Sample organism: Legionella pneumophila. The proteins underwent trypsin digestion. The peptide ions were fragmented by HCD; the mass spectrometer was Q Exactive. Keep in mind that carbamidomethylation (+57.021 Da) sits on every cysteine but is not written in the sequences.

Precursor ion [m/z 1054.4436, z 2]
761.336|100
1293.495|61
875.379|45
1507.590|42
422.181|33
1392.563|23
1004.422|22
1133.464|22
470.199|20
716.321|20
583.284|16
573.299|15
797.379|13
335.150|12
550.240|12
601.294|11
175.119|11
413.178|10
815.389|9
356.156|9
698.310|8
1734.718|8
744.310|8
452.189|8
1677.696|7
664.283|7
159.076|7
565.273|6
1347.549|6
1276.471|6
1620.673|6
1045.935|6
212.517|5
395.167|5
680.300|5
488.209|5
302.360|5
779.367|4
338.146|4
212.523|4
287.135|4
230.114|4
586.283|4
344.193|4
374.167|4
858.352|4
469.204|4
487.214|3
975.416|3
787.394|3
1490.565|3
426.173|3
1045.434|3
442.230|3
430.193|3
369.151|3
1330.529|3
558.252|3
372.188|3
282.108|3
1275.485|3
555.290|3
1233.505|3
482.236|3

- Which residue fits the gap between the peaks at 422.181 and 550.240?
  The spacing comes out at 128.059. That corresponds to glutamine (Q), residue mass 128.059.

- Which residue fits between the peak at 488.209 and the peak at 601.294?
  Subtraction gives 113.085, which matches the residue mass of leucine or isoleucine (L/I) (113.084).

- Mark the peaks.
  - 175.119: y1
- 335.150: y2
- 422.181: y3
- 550.240: y4
- 664.283: y5
- 761.336: y6
- 875.379: y7
- 1004.422: y8
- 1133.464: y9
- 1293.495: y10
- 1392.563: y11
- 1507.590: y12
- 1620.673: y13
- 1677.696: y14
- 1734.718: y15
- 159.076: b2
- 230.114: b3
- 287.135: b4
- 374.167: b5
- 488.209: b7
- 601.294: b8
- 716.321: b9
- 815.389: b10
- 975.416: b11
- 1233.505: b13
- 1347.549: b14
- 744.310: y6-NH3
- 858.352: y7-NH3
- 1275.485: y10-H2O
- 1276.471: y10-NH3
- 1490.565: y12-NH3
- 356.156: b5-H2O
- 413.178: b6-H2O
- 470.199: b7-H2O
- 583.284: b8-H2O
- 698.310: b9-H2O
- 797.379: b10-H2O
- 1330.529: b14-NH3
- 573.299: a8
- 787.394: a10
- 1045.434: prec-H2O^2+
- 1045.935: prec-NH3^2+

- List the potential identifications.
  TGAGSGGIDVCEENPNQSCR [almost certain, 99%]

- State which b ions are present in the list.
  b2, b3, b4, b5, b7, b8, b9, b10, b11, b13 and b14.

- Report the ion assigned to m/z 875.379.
  At m/z 875.379 the ion is y7, which denotes the last 7 residues (NPNQSCR), charge 1+.

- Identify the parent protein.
  Enhanced entry protein EnhA (C3928_04245, A0A0C9NYS4), residues 83 to 102.